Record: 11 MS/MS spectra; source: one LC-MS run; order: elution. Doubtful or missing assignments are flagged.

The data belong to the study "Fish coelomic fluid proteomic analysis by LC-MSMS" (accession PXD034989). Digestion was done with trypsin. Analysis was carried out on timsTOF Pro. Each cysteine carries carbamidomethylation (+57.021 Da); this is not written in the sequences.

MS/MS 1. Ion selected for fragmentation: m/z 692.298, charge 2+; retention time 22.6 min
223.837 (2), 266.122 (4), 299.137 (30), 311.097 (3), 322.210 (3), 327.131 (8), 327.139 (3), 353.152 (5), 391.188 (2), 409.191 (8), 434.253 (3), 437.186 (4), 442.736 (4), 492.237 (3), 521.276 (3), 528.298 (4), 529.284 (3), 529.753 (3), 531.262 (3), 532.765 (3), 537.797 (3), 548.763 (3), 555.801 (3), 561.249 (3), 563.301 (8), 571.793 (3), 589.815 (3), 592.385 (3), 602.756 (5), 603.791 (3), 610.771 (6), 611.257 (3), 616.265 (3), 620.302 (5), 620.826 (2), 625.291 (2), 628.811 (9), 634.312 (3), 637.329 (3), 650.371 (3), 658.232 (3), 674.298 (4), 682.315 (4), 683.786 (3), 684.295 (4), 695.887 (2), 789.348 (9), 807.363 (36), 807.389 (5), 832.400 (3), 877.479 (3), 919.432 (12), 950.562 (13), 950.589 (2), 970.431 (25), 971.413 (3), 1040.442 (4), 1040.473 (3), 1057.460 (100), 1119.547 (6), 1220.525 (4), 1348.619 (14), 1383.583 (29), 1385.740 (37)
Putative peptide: YYSYDEEMKR, probability 99%
Mods: none; Monoisotopic mass: 1382.5813 Da; Protein: interstitial collagenase (MMP13, B5X4P7); Protein positions: 404-413; Precursor neutral mass: 1382.581 Da
Labelled peaks:
mz,ion
299.137,a2
327.131,b2
434.253,y3
563.301,y4
610.771,y9 2+
683.786,precursor-NH3 2+
789.348,y6-H2O
807.363,y6
970.431,y7
1040.442,y8-NH3
1057.460,y8
1220.525,y9
1383.583,precursor

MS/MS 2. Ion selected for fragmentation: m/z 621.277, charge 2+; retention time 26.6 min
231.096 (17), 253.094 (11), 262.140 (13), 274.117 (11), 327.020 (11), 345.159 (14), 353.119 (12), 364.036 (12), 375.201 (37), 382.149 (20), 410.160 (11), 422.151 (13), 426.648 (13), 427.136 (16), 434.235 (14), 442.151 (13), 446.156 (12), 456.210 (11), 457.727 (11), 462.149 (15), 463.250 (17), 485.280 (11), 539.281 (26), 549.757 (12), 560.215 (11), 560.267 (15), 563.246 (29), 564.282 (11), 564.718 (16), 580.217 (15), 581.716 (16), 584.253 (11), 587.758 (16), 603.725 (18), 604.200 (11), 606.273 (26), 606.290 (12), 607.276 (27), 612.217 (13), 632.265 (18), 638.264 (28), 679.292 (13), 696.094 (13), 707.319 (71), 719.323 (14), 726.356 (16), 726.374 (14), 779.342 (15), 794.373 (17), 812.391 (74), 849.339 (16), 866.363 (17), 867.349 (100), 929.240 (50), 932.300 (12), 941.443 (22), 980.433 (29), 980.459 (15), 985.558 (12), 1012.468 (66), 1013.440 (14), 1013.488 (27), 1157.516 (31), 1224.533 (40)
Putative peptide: NFLCTGGTEDK, probability 90%
Mods: only the fixed ones; Monoisotopic mass: 1240.5394 Da; Precursor neutral mass: 1240.539 Da
Labelled peaks:
mz,ion
262.140,y2
345.159,y7-H2O 2+
375.201,b3
606.273,y6
707.319,y7
849.339,y8-H2O
867.349,y8

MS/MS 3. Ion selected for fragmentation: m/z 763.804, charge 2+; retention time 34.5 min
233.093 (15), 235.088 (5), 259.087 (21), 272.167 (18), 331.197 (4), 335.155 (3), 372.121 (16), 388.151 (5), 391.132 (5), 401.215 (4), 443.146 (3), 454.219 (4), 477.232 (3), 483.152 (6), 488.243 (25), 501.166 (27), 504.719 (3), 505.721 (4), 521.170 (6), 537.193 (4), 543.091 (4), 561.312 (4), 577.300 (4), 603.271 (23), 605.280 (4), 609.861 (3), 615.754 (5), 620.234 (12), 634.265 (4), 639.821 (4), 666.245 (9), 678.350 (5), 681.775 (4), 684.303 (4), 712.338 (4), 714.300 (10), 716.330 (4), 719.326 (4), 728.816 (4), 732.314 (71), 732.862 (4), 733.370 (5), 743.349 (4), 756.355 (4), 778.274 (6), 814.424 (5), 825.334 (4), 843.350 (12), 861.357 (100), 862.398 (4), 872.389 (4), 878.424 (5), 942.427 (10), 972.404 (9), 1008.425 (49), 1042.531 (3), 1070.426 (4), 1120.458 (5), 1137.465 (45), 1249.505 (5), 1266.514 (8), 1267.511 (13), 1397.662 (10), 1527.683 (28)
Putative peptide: EMEEFEEDSEPR, probability 99%
Mods: none; Monoisotopic mass: 1525.5879 Da; Precursor neutral mass: 1525.593 Da
Labelled peaks:
mz,ion
233.093,a2
272.167,y2
372.121,b3-H2O
401.215,y3
488.243,y4
501.166,b4-H2O
504.719,y8 2+
603.271,y5
666.245,b5
714.300,y6-H2O
732.314,y6
843.350,y7-H2O
861.357,y7
1008.425,y8
1120.458,y9-NH3
1137.465,y9
1249.505,y10-NH3
1266.514,y10

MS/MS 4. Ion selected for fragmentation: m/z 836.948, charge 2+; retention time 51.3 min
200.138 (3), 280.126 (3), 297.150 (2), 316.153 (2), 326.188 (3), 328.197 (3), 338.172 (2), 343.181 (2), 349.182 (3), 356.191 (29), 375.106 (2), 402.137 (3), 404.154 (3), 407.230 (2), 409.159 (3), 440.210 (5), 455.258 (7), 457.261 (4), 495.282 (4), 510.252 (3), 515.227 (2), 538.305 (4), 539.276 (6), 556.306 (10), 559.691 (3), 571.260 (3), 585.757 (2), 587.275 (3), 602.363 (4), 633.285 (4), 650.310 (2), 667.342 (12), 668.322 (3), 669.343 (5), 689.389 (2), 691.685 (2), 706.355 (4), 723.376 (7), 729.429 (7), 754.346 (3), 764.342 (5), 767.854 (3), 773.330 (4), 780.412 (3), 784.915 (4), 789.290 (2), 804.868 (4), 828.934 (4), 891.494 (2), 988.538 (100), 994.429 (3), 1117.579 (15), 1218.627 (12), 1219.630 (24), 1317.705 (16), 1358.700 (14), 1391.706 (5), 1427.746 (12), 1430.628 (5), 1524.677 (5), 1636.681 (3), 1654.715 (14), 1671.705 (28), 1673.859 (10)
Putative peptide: NLQVTEPTTSTLNVR, probability 99%
Mods: none; Monoisotopic mass: 1671.8792 Da; Precursor neutral mass: 1671.881 Da
Labelled peaks:
mz,ion
200.138,a2
328.197,a3
356.191,b3
455.258,b4
539.276,b5-NH3
556.306,b5
602.363,y5
667.342,b6-H2O
668.322,b6-NH3
689.389,y6
723.376,y13 2+
891.494,y8
988.538,y9
1117.579,y10
1218.627,y11
1317.705,y12
1427.746,y13-H2O

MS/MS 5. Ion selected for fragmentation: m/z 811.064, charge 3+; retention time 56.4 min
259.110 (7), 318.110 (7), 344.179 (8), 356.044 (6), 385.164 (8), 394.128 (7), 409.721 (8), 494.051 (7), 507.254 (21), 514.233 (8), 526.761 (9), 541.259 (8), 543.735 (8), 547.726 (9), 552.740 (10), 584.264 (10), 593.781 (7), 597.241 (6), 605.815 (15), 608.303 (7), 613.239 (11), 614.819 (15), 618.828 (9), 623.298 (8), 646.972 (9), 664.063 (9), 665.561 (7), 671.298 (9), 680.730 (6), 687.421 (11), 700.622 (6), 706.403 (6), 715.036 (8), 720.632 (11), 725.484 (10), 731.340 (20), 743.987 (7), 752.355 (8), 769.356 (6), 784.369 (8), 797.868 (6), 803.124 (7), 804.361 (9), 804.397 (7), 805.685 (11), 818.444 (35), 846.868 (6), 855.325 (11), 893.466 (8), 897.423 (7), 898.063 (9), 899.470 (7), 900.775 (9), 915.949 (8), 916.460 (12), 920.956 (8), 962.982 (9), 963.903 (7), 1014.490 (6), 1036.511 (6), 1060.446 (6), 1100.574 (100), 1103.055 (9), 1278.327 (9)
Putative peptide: EELTQPASM(ox)TVQPGQPLTISCK, probability 90%
Mods: oxidation on M9; Monoisotopic mass: 2430.1771 Da; Precursor neutral mass: 2430.170 Da
Labelled peaks:
mz,ion
344.179,a3
409.721,y7 2+
507.254,y4
584.264,b5-NH3
605.815,y11-H2O 2+
608.303,y5
614.819,y11 2+
752.355,b7-NH3
769.356,b7
818.444,y7
915.949,y17 2+
1100.574,y10

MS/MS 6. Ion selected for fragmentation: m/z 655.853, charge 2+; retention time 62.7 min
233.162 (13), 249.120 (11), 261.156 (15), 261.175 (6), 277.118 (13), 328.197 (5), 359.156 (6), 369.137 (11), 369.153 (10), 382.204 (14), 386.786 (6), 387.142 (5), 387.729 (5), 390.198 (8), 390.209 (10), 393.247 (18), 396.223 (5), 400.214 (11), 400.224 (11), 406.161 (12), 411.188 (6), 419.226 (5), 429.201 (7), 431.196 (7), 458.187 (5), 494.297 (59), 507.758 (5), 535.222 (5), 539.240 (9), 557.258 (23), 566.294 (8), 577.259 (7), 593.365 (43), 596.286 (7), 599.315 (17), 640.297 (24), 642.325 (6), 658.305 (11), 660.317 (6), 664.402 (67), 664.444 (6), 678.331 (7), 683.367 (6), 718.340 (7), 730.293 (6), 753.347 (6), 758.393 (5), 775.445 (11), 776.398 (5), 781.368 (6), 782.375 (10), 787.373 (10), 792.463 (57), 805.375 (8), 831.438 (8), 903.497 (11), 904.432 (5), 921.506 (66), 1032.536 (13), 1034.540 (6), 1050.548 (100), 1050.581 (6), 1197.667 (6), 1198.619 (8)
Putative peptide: LFEEQAVTFVK, probability 99%
Mods: none; Monoisotopic mass: 1309.6918 Da; Precursor neutral mass: 1309.691 Da
Labelled peaks:
mz,ion
233.162,a2
261.156,b2
277.118,FE internal
387.729,y7-H2O 2+
390.198,b3
393.247,y3
406.161,FEE internal
419.226,AVTF internal
458.187,EEQA internal
494.297,y4
593.365,y5
599.315,y10 2+
664.402,y6
718.340,b6
775.445,y7-NH3
792.463,y7
903.497,y8-H2O
921.506,y8
1032.536,y9-H2O
1050.548,y9

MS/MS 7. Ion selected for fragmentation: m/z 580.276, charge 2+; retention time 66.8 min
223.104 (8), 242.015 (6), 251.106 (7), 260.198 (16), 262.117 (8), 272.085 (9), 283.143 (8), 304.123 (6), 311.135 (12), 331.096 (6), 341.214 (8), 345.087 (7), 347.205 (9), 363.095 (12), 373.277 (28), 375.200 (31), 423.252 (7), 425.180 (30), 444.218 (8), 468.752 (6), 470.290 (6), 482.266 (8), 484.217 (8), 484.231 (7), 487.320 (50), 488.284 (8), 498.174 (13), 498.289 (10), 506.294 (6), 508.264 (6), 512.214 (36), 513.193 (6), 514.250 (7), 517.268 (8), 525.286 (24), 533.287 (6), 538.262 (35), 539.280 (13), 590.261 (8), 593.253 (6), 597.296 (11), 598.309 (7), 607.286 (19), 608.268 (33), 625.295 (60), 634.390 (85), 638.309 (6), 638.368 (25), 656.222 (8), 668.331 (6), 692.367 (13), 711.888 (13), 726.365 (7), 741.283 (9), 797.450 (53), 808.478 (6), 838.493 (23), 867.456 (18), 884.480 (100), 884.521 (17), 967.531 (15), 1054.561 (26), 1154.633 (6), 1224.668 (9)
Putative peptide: DCSYFNLIK, probability 99%
Mods: only the fixed ones; Monoisotopic mass: 1158.5379 Da; Precursor neutral mass: 1158.537 Da
Labelled peaks:
mz,ion
260.198,y2
341.214,NLI internal
345.087,b3-H2O
363.095,b3
373.277,y3
375.200,FNL internal
425.180,YFN internal
470.290,y4-NH3
487.320,y4
488.284,FNLI internal
512.214,SYFN internal
514.250,y8-NH3 2+
538.262,YFNL internal
634.390,y5
797.450,y6
867.456,y7-NH3
884.480,y7
Another precursor seems to contribute: VFAPTAVSETVLNVHR (3+), giving y4 525.286, y5 638.368, y8 967.531, y9 1054.561, y11 1224.668

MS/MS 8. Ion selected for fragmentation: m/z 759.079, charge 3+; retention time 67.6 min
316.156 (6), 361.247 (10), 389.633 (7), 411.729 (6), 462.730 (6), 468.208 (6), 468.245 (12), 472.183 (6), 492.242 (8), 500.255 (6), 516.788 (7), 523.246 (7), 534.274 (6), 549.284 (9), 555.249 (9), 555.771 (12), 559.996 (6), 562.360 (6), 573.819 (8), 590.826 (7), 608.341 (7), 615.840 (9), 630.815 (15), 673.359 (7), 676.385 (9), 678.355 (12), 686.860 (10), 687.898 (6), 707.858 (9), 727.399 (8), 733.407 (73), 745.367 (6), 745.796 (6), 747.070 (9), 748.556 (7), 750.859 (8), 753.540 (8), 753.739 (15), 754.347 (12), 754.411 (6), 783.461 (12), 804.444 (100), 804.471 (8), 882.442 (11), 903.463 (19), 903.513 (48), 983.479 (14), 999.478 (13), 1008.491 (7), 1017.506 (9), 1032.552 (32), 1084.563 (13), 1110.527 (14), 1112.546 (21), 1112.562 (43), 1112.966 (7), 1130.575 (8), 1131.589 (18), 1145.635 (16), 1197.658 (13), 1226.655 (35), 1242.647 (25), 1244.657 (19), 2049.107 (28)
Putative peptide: QVGGM(ox)TKPTTIIEVAGDTVTLK, probability 90%
Mods: oxidation on M5; Monoisotopic mass: 2274.2141 Da; Precursor neutral mass: 2274.215 Da
Labelled peaks:
mz,ion
361.247,y3
472.183,b5-NH3
500.255,b10-H2O 2+
516.788,y10 2+
676.385,y6
678.355,b13-NH3 2+
686.860,b13 2+
727.399,b14-H2O 2+
733.407,y7
804.444,y8
903.513,y9
999.478,b10-H2O
1017.506,b10
1032.552,y10
1112.562,b11-H2O
1130.575,b11
1145.635,y11
1226.655,b12-NH3

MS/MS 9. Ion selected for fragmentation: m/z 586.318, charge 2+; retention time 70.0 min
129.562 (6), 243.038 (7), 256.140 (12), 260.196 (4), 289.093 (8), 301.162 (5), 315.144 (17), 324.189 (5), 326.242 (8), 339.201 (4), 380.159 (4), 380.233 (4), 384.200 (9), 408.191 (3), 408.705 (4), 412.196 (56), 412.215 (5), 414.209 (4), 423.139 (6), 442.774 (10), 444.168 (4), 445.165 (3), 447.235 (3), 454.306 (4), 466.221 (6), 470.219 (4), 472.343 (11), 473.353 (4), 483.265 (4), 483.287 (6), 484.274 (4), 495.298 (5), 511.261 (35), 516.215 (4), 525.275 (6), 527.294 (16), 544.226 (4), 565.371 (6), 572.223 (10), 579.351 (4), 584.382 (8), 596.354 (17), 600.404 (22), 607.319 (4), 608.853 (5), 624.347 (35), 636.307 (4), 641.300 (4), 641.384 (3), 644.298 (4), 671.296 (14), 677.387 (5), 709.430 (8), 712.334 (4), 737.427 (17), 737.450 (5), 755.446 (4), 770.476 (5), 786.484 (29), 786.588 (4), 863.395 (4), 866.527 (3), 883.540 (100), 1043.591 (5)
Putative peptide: GACPWQVLLK, probability 99%
Mods: only the fixed ones; Monoisotopic mass: 1170.6220 Da; Protein: Coagulation factor VIIi (F7, A0A673XN56); Protein positions: 197-206; Precursor neutral mass: 1170.621 Da
Labelled peaks:
mz,ion
260.196,y2
289.093,b3
326.242,VLL internal
412.196,PWQ internal
414.209,WQV internal
444.168,CPW internal
472.343,y4
511.261,PWQV internal
527.294,WQVL internal
572.223,b5
600.404,y5
624.347,PWQVL internal
737.427,PWQVLL internal
786.484,y6
866.527,y7-NH3
883.540,y7
1043.591,y8

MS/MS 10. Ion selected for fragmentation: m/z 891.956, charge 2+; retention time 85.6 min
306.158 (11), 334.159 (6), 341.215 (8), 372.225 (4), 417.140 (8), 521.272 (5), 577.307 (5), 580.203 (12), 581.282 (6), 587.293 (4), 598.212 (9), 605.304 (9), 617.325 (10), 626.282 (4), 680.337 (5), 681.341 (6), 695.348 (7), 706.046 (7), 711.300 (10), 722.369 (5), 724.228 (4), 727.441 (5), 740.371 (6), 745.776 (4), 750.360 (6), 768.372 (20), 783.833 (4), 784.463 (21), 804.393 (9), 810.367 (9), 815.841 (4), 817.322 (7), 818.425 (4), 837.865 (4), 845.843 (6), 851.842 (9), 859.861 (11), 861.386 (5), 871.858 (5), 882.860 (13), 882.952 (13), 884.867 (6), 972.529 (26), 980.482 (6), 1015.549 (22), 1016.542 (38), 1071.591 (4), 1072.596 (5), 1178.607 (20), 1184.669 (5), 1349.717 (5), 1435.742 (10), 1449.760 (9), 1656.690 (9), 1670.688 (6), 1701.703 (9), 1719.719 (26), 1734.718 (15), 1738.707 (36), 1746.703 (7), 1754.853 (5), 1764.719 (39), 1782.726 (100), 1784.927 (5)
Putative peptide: FWTGLYPISTPFPEK, probability 90%
Mods: none; Monoisotopic mass: 1781.9029 Da; Precursor neutral mass: 1781.897 Da
Labelled peaks:
mz,ion
306.158,a2
334.159,b2
587.293,b5-H2O
605.304,b5
617.325,y5
740.371,a6
750.360,b6-H2O
768.372,b6
818.425,y14 2+
882.952,precursor-H2O 2+
1015.549,y9
1178.607,y10
1449.760,y13

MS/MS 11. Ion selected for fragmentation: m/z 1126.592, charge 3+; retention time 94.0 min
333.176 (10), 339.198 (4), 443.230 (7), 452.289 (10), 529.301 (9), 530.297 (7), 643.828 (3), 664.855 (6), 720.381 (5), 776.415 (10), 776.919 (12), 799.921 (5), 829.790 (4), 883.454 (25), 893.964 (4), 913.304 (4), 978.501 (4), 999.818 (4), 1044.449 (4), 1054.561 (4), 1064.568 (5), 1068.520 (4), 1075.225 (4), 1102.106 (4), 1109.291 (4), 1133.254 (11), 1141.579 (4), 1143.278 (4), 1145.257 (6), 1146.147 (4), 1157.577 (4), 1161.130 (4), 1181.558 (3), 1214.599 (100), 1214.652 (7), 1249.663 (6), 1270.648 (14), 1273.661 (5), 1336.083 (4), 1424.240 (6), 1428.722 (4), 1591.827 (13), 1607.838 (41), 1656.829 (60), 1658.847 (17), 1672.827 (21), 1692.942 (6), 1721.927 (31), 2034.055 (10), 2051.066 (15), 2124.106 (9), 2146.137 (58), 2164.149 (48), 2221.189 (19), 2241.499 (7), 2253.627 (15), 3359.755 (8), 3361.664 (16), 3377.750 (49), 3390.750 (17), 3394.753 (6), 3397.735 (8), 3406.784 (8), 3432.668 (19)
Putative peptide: SH(ox)HPPQGTVTVLPALGLPMTLPSFPEQPVGEK, probability 35%; else SHH(ox)PPQGTVTVLPALGLPMTLPSFPEQPVGEK, probability 35%; else SHHP(ox)PQGTVTVLPALGLPMTLPSFPEQPVGEK, probability 10%; else SHHPP(ox)QGTVTVLPALGLPMTLPSFPEQPVGEK, probability 10%
Positional isomers that this scan does not fully resolve.
Protein: Fetuin B (fetub, A0A1S3KK24); Protein positions: 428-459; Precursor neutral mass: 3376.754 Da
Labelled peaks (best match):
mz,ion
333.176,y3
443.230,LPMT internal
452.289,PALGL internal
529.301,y5
776.415,b15 2+
776.919,b15 2+ iso1
883.454,y8
1054.561,y20 2+
1102.106,y21-H2O 2+
1157.577,b11
1214.599,y11
1270.648,b12
1428.722,y13
1591.827,b16-NH3
1656.829,y15
1721.927,b17
2034.055,b20-NH3
2051.066,b20
2146.137,b21-H2O
2164.149,b21
2221.189,y21
3377.750,precursor